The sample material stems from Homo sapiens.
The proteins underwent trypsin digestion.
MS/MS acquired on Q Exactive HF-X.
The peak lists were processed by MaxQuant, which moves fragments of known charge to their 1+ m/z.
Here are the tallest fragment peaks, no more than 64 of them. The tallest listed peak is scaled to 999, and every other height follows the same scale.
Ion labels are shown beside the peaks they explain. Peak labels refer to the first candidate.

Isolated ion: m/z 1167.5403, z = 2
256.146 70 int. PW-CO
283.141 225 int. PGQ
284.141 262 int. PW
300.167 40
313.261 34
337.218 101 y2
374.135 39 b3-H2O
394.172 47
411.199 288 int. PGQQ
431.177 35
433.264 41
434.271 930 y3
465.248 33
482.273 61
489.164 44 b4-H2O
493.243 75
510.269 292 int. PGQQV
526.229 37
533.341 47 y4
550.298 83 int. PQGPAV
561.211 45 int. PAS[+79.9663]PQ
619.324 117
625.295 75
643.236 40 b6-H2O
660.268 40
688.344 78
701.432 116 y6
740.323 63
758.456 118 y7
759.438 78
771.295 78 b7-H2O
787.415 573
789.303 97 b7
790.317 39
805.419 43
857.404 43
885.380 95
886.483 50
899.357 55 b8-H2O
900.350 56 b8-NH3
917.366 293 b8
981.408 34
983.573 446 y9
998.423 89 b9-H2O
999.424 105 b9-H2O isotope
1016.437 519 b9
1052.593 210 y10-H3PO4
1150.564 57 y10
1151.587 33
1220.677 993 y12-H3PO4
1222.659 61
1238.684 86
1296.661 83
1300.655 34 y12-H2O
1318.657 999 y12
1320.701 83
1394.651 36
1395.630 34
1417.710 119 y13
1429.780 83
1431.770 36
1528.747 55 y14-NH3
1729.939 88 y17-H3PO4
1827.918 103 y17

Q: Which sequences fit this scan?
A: EFDDPGQQVPAS[+79.9663]PQGPAVPWK[+4.0251] (0.99)

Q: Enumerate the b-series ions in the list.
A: b7, b8 and b9.